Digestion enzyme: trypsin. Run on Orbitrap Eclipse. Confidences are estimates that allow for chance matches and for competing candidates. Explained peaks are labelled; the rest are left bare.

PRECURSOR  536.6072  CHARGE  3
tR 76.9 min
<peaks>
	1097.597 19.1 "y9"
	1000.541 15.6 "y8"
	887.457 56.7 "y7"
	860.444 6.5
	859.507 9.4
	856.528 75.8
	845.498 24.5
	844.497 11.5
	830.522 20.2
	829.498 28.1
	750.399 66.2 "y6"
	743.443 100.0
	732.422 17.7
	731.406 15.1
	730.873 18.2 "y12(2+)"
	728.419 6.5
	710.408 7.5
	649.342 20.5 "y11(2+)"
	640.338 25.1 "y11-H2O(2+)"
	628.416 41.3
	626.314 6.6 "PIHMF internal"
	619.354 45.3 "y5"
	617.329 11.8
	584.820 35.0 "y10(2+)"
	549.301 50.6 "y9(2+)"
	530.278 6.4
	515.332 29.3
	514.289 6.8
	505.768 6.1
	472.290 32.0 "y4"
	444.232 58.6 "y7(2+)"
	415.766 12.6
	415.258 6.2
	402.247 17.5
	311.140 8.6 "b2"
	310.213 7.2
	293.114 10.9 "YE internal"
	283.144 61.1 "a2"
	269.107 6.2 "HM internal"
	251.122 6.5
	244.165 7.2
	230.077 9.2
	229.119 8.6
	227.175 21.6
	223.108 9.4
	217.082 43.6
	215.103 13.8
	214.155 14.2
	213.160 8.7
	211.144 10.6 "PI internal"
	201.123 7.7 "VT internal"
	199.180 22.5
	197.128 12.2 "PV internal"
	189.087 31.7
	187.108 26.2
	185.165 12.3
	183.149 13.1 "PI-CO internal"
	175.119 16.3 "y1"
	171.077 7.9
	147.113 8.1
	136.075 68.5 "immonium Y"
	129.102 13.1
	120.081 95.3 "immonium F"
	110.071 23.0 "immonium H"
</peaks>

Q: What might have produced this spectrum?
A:
1. FYEAPIHMFPVTR [99%]

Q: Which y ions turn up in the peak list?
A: y1, y4, y5, y6, y7, y8, y9, y10, y11 and y12.

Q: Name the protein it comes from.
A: Aspartic protease 3 (ASP3, Q6J6C2), residues 447 to 459.